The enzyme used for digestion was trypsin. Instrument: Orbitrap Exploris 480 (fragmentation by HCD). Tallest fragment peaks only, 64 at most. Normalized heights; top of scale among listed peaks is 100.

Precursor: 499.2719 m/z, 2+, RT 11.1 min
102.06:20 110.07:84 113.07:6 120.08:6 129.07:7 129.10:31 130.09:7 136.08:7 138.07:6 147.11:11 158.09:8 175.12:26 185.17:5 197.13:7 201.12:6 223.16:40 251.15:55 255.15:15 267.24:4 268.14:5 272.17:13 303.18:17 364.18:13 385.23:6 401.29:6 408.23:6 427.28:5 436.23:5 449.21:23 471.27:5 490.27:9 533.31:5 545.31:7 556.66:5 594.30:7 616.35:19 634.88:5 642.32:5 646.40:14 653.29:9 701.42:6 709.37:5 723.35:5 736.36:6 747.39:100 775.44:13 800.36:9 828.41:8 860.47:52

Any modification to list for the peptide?
No, there is none to report.

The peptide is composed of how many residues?
The peptide is 8 residues long.

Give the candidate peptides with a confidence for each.
- HLMALEQR	0.99

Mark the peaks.
imm. E (102.06), imm. H (110.07), y1-17 (158.09), y1 (175.12), a2 (223.16), b2 (251.15), y2 (303.18), b3-18 (364.18), precursor-18(2+) (490.27), y4 (545.31), y5 (616.35), y6 (747.39), y7 (860.47)
Likely co-fragmented peptide: HQGISAEELERTK, charge 3, m/z 499.93; its peaks: y1 (147.11), b4 (436.23), y4 (533.31), b6 (594.30), y5 (646.40), b7 (723.35)